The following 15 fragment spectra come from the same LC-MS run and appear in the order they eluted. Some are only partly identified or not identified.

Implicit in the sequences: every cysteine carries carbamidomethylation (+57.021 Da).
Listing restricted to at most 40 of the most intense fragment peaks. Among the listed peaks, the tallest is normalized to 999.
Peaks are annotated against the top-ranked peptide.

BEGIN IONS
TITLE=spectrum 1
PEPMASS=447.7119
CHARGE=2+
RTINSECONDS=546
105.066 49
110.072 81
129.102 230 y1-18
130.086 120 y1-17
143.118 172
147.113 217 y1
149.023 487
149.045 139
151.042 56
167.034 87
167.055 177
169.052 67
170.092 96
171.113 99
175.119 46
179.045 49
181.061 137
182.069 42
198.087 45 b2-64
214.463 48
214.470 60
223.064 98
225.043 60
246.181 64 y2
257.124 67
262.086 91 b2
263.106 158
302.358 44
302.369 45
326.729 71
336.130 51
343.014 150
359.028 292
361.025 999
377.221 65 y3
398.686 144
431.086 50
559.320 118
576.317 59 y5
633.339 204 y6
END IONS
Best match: NM(+15.99)GAQMVK [firm, 99%]
Formula: C35H63N11O12S2; Explained intensity: 21%

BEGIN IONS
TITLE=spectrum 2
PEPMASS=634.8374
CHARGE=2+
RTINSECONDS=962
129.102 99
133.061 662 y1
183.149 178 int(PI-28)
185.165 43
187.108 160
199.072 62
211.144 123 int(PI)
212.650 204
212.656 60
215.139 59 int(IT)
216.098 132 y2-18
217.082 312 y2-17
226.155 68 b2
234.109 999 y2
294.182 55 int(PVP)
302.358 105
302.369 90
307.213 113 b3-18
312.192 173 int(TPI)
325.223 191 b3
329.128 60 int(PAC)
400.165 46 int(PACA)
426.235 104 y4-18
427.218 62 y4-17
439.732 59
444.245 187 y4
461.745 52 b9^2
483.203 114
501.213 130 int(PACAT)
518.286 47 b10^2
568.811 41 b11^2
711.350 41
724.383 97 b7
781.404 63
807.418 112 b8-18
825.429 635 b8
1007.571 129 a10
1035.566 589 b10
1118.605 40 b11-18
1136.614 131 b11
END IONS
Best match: KPVPACATPITN [firm, 99%]
Formula: C55H93N15O17S; Explained intensity: 83%

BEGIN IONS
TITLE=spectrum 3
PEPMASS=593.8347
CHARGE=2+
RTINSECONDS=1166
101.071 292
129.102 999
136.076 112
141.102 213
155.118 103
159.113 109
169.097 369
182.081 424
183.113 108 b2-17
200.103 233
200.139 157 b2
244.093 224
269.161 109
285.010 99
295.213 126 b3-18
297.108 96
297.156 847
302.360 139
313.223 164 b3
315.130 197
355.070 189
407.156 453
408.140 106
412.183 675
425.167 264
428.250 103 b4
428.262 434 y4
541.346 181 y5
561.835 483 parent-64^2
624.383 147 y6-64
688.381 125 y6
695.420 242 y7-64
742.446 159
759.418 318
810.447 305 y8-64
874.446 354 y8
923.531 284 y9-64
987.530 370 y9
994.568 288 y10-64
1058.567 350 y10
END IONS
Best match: KAIDAM(+15.99)IPVGR [firm, 99%]
Formula: C51H91N15O15S; Explained intensity: 39%

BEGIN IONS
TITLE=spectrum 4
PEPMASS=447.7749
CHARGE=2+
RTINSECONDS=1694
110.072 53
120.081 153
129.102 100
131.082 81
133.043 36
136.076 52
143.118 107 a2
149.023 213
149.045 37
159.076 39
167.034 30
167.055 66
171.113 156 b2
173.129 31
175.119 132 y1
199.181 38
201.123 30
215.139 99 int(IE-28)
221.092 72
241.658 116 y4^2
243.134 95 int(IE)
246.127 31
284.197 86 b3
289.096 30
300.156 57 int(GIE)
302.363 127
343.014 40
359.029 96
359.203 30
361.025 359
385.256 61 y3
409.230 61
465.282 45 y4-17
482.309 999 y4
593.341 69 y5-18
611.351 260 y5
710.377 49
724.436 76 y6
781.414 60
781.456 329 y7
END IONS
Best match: LGIEPPLR [firm, 99%]
Formula: C41H71N11O11; Explained intensity: 58%

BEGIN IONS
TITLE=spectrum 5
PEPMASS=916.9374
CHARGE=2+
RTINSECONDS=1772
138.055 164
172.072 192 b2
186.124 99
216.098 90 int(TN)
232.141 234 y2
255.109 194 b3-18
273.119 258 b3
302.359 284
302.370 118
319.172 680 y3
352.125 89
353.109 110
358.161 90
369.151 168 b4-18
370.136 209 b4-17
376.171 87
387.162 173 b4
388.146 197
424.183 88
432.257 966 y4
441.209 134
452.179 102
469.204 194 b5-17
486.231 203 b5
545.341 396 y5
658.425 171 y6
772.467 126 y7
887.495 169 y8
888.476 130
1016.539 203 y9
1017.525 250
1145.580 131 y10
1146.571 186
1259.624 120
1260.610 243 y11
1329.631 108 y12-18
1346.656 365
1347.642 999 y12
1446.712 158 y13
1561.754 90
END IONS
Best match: NGTNVSN(+0.98)EEDNLILSGR [good, 95%]
Formula: C73H121N23O32; Explained intensity: 70%

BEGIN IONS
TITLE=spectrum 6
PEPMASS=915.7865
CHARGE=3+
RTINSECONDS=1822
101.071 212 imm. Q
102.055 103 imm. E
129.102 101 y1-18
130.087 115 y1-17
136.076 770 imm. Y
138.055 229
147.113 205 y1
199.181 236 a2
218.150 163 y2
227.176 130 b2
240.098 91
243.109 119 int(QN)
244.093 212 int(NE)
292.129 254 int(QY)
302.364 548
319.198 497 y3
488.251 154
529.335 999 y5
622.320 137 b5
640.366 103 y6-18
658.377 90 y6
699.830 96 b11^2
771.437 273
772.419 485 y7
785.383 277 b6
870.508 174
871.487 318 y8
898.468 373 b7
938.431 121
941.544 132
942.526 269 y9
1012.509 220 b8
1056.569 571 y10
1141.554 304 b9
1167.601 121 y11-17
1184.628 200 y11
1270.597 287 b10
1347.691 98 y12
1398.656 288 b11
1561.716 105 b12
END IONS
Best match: LLEEHYINEEQYQNAVNQ(+0.98)PITAK [good, 90%]
Formula: C121H185N31O42; Explained intensity: 83%

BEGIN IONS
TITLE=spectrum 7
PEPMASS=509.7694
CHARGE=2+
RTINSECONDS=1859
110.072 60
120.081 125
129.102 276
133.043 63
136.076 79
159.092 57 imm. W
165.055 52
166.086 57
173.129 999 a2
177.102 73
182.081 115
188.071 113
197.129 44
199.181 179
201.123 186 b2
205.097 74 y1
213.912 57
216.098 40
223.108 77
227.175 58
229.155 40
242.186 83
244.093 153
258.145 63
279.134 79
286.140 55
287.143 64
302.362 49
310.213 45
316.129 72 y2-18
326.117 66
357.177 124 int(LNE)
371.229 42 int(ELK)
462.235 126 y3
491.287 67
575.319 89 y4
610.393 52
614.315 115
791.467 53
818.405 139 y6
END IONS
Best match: SLNELKEW [good, 90%]
Formula: C46H71N11O15; Explained intensity: 44%

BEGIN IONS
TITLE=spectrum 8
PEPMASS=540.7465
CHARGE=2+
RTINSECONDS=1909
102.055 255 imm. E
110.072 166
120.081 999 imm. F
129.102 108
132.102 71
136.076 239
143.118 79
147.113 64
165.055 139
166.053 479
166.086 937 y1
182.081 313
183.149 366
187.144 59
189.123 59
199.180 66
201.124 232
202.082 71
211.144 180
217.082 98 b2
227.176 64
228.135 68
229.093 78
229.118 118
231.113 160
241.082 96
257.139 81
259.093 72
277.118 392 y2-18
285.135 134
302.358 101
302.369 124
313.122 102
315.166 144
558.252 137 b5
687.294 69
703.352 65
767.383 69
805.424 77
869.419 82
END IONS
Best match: TDLNNVEEF [tentative, 60%]

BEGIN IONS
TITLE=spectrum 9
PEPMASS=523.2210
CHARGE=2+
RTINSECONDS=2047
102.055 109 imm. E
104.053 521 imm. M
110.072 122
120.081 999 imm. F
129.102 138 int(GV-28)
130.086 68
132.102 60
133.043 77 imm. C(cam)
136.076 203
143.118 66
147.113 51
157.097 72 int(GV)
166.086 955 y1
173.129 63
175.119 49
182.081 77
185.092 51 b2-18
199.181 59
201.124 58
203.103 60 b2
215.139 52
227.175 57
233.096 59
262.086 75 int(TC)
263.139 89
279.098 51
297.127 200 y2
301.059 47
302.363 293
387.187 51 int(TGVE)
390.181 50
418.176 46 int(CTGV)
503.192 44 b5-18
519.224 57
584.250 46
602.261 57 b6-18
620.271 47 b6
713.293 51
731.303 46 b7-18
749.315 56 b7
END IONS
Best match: TTCTGVEMF [firm, 98%]
Formula: C43H68N10O16S2; Explained intensity: 68%

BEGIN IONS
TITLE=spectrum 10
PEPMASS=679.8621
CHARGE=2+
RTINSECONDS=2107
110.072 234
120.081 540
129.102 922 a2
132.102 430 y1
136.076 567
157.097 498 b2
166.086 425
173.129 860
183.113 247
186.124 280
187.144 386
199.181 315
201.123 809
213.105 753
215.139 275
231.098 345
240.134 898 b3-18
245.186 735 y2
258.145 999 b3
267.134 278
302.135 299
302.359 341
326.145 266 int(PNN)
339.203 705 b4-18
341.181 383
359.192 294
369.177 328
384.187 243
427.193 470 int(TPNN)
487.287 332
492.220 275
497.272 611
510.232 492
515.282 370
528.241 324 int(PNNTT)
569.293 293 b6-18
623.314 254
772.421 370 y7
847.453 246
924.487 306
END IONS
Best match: GVTVETPNNTTIL [good, 90%]
Formula: C58H99N15O22; Explained intensity: 38%

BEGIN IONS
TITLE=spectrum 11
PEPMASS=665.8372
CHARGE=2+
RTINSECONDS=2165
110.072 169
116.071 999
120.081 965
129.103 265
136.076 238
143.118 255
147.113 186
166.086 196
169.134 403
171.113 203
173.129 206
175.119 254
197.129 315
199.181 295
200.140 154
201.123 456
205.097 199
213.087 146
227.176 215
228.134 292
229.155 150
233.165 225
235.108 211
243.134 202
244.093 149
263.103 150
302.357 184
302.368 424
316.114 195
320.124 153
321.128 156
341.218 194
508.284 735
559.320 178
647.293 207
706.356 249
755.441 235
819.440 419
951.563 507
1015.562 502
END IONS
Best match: not identified

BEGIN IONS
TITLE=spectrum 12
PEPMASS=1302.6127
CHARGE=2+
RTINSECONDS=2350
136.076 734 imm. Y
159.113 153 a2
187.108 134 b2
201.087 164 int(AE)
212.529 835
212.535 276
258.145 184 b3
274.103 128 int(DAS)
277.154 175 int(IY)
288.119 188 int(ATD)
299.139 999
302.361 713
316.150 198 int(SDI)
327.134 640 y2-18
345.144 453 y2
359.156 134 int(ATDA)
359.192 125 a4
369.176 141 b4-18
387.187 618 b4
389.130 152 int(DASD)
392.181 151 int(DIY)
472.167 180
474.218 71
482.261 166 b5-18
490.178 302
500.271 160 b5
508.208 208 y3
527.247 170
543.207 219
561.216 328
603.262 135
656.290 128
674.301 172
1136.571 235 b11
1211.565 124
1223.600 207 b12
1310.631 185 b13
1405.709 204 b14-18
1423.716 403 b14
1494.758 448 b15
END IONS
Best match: SVAEISAVNHQSSLATDASDIYYY [good, 90%]
Formula: C114H170N28O42; Explained intensity: 59%

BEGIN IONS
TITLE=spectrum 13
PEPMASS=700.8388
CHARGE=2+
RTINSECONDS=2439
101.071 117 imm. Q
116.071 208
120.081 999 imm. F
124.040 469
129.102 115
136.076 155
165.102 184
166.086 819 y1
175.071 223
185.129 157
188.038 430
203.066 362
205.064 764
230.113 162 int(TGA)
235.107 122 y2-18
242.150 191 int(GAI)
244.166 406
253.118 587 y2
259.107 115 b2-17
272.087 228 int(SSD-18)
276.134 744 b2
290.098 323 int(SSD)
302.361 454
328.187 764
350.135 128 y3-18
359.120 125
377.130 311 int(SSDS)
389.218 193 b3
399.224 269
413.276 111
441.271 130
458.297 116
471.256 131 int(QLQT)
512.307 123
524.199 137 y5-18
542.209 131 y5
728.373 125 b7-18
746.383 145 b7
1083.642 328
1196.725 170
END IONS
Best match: FQLQTGAISSDSF [firm, 99%]
Formula: C62H93N15O22; Explained intensity: 48%

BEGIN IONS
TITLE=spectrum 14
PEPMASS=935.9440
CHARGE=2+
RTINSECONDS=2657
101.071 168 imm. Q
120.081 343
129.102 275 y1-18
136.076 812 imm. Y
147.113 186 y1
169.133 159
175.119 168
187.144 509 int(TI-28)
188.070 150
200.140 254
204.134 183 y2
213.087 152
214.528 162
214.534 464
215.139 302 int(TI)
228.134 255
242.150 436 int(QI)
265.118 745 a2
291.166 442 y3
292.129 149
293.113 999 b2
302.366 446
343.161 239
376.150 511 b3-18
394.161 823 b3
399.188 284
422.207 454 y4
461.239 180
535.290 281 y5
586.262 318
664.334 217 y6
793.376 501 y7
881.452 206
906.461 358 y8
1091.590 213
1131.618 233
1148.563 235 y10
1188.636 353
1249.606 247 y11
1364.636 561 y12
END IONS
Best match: YETIDTNQIQ(+0.98)EIMSGK [firm, 99%]
Formula: C79H127N19O31S; Explained intensity: 66%

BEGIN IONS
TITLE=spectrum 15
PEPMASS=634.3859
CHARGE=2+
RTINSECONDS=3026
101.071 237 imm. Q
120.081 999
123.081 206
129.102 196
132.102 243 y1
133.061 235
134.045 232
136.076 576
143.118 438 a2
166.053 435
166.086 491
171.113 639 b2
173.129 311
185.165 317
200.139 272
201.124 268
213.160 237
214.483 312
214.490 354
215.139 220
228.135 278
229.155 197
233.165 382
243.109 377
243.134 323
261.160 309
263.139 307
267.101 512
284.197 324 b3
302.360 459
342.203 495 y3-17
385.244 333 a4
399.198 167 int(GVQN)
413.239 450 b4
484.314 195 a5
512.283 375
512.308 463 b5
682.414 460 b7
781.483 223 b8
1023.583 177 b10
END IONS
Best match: AVLEVLGVQNIL [firm, 99%]
Formula: C58H102N14O17; Explained intensity: 35%

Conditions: Taxon: Legionella pneumophila. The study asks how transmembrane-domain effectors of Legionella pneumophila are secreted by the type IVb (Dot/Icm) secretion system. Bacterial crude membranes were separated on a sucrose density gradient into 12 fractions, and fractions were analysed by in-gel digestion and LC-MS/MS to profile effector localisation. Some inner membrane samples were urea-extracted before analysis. Proteins were digested with trypsin. The peptide ions were fragmented by HCD; the mass spectrometer was Q Exactive.